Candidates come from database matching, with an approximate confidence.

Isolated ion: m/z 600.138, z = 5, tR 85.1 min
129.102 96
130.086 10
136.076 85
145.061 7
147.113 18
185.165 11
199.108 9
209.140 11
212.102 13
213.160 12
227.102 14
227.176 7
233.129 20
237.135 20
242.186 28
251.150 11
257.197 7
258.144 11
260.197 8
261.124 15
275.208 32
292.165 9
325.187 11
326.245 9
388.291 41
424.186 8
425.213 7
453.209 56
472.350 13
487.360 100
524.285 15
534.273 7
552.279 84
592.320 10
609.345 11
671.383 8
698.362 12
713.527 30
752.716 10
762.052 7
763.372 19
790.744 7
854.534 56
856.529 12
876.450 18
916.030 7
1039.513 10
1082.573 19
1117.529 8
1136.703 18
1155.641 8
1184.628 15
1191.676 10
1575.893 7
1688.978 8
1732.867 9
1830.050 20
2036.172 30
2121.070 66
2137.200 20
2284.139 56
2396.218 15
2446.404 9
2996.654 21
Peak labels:
147.113 → y_1
275.208 → y_2
388.291 → y_3
487.360 → y_4
713.527 → y_6
1136.703 → y_9
1830.050 → y_15
453.209 → b_4
552.279 → b_5
763.372 → b_7
876.450 → b_8
1039.513 → b_9
2121.070 → b_18
2284.139 → b_19
762.052 → b_19+++
129.102 → y_1-H2O
130.086 → y_1-NH3
257.197 → y_2-H2O
425.213 → a_4
524.285 → a_5
2996.654 → precursor
185.165 → internal-IV-CO
199.108 → internal-PE-CO
209.140 → internal-HV-CO
212.102 → internal-PN
213.160 → internal-IV
227.102 → internal-PE
227.176 → internal-LI
233.129 → internal-PY-CO
237.135 → internal-HV
242.186 → internal-LK
251.150 → internal-IH
261.124 → internal-PY
292.165 → internal-YK
325.187 → internal-PNI
326.245 → internal-LIV
424.186 → internal-PYY
136.076 → Imm-Y
Best match: DSIHVPNIYKPQNKPEPYYLIVLKK, 99%
Modified residues: none | Share of listed intensity explained: 75% | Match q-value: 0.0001 | From protein: Merozoite surface protein 1 (MSP1, Q8I0U8) | Neutral mass: 2995.654 Da

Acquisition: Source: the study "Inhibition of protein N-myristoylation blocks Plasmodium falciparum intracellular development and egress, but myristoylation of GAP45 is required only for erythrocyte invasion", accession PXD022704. Species sampled: Plasmodium falciparum 3D7. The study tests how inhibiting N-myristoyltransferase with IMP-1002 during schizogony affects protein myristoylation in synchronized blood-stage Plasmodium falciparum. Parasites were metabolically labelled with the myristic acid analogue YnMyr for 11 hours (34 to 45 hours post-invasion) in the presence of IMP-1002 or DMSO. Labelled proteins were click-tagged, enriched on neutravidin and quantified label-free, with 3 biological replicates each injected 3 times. Saponin-lysed parasites; YnMyr-labelled proteins clicked to AzTB biotin, neutravidin-enriched, reduced, alkylated, on-bead trypsin digested, StageTip desalted; nanoLC C18 50 cm, Q Exactive DDA HCD, label-free quantification. Sample details: strain: 3D7; material: schizont-stage parasites (saponin-lysed infected erythrocytes); treatment: vehicle (DMSO); time: 11 hours labelling, 34 to 45 hours post-invasion; medium: RPMI 1640 with Albumax II; extract: YnMyr-labelled proteins, neutravidin enriched. Proteins were proteolysed with trypsin. These spectra were measured on Q Exactive.